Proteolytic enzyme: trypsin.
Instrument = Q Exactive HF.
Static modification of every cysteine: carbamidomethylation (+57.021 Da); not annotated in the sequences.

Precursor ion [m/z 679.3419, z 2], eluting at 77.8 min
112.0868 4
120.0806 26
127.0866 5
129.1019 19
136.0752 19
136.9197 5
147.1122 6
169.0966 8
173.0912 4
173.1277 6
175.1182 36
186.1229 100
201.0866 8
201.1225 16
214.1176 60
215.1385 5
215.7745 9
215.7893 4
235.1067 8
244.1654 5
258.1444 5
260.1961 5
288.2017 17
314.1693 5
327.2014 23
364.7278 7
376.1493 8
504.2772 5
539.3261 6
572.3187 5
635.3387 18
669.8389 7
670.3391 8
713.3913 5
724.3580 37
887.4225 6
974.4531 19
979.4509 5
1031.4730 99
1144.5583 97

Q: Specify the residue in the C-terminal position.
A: R, that is, arginine.

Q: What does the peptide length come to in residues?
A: 12 amino acid residues.

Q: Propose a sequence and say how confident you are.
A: NVLGSYGYSEIR (99%)

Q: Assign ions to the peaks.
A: y1 at 175.1182; y2 at 288.2017; y4 at 504.2772; y6 at 724.3580; y7 at 887.4225; y8 at 974.4531; y9 at 1031.4730; y10 at 1144.5583; b2 at 214.1176; b3 at 327.2014; a2 at 186.1229; parent-H2O²⁺ at 670.3391; internal-LGS at 258.1444; imm R-NH3 at 112.0868; imm Y at 136.0752

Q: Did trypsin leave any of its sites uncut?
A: None.

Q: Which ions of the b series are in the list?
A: b2 and b3.

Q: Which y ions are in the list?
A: y1, y2, y4, y6, y7, y8, y9 and y10.

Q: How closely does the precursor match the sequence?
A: The m/z calculates to 679.3410, so the error is +1.4 ppm.